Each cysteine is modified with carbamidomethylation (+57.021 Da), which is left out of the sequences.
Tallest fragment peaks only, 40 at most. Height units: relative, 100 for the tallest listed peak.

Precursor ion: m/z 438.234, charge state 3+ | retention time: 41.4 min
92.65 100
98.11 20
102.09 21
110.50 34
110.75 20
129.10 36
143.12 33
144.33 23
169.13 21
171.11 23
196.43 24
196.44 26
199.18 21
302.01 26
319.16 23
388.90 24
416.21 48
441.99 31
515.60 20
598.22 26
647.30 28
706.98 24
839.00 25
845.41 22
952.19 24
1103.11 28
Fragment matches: 319.16 y(3) +GDK; 416.21 y(4) +P; 845.41 y(7) +DWK; 171.11 b(2) +VA; 129.10 y(1)-H2O; 143.12 a(2)
What it could be:
1. VATPVDWKPGDK | 90%
Modified residues: none
Calculated mass: 1311.6823 Da
Share of listed intensity explained: 25%
Backbone bonds with an ion: 4 of 11
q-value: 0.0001
Source protein: Peroxiredoxin-6 (prdx6, A0A671V7L5)
Residues: 173-184
Measured neutral mass: 1311.680 Da

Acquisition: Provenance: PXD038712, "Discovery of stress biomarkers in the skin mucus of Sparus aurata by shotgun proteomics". Taxonomy: Sparus aurata. Sample conditions: material: skin mucus; treatment: hypoxia. The protease here was trypsin. The mass spectrometer was Q Exactive.